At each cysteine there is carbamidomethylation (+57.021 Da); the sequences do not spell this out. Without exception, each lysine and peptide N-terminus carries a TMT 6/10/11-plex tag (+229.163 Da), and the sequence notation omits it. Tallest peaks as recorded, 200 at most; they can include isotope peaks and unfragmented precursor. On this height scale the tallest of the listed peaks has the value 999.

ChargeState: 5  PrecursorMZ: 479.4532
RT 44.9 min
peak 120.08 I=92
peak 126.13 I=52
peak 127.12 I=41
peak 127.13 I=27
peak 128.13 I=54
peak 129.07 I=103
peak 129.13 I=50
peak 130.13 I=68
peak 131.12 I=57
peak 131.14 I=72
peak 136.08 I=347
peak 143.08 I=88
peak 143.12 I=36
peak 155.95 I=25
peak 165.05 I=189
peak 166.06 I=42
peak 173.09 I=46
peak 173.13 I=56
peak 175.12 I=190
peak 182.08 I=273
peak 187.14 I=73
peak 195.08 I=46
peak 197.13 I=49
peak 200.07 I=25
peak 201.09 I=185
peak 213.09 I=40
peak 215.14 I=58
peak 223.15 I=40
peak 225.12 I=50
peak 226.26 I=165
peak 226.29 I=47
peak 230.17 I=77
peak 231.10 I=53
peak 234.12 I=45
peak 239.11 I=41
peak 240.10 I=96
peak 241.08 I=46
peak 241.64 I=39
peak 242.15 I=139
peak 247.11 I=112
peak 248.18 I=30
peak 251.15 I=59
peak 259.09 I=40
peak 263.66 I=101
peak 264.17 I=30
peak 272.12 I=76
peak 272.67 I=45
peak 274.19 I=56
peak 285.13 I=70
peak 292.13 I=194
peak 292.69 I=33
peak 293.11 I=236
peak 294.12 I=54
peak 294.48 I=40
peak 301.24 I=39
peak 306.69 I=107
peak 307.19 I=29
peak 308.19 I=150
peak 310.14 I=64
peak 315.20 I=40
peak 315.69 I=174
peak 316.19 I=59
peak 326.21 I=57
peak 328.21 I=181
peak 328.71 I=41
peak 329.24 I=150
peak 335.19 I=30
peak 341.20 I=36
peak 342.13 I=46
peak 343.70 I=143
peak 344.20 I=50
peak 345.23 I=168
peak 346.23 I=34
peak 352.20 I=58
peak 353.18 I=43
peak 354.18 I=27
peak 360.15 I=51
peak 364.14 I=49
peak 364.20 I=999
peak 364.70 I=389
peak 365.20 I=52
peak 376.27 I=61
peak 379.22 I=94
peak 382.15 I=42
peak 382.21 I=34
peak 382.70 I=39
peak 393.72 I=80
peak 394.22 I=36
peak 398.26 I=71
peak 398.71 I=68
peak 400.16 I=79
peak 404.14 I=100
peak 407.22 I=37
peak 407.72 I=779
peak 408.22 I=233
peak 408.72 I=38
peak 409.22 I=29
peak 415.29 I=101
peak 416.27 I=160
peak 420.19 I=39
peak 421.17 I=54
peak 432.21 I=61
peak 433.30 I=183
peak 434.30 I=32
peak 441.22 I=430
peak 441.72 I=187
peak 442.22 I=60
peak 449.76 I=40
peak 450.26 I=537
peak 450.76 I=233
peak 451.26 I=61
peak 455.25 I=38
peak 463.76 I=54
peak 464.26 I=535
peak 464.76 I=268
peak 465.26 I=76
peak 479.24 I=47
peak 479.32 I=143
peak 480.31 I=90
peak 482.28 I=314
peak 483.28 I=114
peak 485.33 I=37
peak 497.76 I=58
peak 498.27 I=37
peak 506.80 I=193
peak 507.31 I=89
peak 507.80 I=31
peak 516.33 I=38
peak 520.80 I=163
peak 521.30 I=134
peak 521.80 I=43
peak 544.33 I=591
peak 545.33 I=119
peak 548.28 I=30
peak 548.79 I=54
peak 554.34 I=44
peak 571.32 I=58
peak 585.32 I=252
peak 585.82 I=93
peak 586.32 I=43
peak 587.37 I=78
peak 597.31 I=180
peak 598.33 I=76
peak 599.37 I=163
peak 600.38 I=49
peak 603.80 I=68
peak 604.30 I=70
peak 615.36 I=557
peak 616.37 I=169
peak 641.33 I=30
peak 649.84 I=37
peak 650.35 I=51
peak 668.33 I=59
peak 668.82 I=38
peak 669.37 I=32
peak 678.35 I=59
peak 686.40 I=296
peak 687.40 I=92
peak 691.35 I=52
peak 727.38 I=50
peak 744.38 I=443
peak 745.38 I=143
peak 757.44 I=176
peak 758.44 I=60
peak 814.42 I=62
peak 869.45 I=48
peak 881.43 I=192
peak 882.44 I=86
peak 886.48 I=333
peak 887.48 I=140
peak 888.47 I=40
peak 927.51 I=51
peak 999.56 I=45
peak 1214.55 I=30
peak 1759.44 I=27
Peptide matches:
- RPEN(deam)SLLEETLHFDHAVR (98%)
Modified residues: deamidation on N4
Mass error: -1.7 ppm
Share of listed intensity explained: 43%
Bond coverage: 15 of 17
Organism: Homo sapiens
Observed mass: 2392.230 Da
Peaks accounted for:
y1	175.12
y2	274.19
y3	345.23
y4	482.28
y4²⁺	241.64
y5	597.31
y6	744.38
y7	881.43
y7²⁺	441.22
y7³⁺	294.48
y8²⁺	497.76
y9²⁺	548.28
b3²⁺	306.69
b4	727.38
b4²⁺	364.20
b5	814.42
b5²⁺	407.72
b6	927.51
b6²⁺	464.26
b7²⁺	520.80
b8²⁺	585.32
b9²⁺	649.84
y7-H2O²⁺	432.21
y10-H2O²⁺	603.80
y11-H2O²⁺	668.33
b5-H2O²⁺	398.71
b6-H2O²⁺	455.25
b9-NH3²⁺	641.33
b10-H2O²⁺	691.35
int PEN(deam)	342.13
int TLH	352.20
int HFD	400.16
immonium F	120.08
tag ion	230.17
tag reporter	126.13
tag reporter	127.12
tag reporter	127.13
tag reporter	128.13
tag reporter	129.13
tag reporter	130.13
tag reporter	131.14
b3²⁺ 13C	307.19
y3 13C	346.23
b4²⁺ 13C	364.70
b4²⁺ 13C2	365.20
b5²⁺ 13C	408.22
b5²⁺ 13C2	408.72
b5²⁺ 13C3	409.22
y7²⁺ 13C	441.72
y7²⁺ 13C2	442.22
b6²⁺ 13C	464.76
b6²⁺ 13C2	465.26
y4 13C	483.28
b7²⁺ 13C	521.30
b7²⁺ 13C2	521.80
b8²⁺ 13C	585.82
y10-H2O²⁺ 13C	604.30
y11-H2O²⁺ 13C	668.82
y6 13C	745.38
y7 13C	882.44

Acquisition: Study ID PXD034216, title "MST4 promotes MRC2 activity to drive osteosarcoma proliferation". Taxon: Homo sapiens. Experimental condition: strain: SaOS-2; material: osteosarcoma cells; tmt mix: MST4 overexpression and empty vector control, three replicates each. Digestion protease: trypsin. The instrument was Orbitrap Fusion, and the fragmentation method was HCD.